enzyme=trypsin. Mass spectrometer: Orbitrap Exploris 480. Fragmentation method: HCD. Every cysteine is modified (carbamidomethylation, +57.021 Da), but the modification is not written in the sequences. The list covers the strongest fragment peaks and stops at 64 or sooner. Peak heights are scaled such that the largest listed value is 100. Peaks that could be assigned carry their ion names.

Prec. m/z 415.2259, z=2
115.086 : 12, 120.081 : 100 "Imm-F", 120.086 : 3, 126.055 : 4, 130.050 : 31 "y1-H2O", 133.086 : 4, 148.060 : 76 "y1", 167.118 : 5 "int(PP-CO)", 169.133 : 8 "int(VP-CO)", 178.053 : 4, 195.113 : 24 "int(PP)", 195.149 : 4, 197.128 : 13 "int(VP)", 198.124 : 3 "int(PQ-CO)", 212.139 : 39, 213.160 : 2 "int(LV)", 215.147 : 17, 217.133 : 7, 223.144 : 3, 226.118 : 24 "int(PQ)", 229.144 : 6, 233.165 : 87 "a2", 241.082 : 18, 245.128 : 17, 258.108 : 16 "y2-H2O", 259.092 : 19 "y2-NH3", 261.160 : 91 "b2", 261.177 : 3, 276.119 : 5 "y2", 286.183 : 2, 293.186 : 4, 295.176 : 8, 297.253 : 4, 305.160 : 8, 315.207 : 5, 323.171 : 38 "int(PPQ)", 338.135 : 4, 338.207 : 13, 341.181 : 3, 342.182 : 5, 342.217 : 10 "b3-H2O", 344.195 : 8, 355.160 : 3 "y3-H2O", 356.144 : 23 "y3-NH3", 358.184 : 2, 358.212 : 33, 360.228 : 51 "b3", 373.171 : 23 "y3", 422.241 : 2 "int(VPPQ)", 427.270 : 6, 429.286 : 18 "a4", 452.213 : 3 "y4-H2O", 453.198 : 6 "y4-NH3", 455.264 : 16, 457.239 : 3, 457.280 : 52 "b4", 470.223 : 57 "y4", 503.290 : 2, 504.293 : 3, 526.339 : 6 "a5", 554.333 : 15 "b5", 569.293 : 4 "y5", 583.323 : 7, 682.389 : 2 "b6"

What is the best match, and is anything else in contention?
FLVPPQE (confidence 0.98)

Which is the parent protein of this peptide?
Glycinin G1 (GY1, P04776, Glycine max), residues 482 to 488 (not unique: other genes encoding it, 3).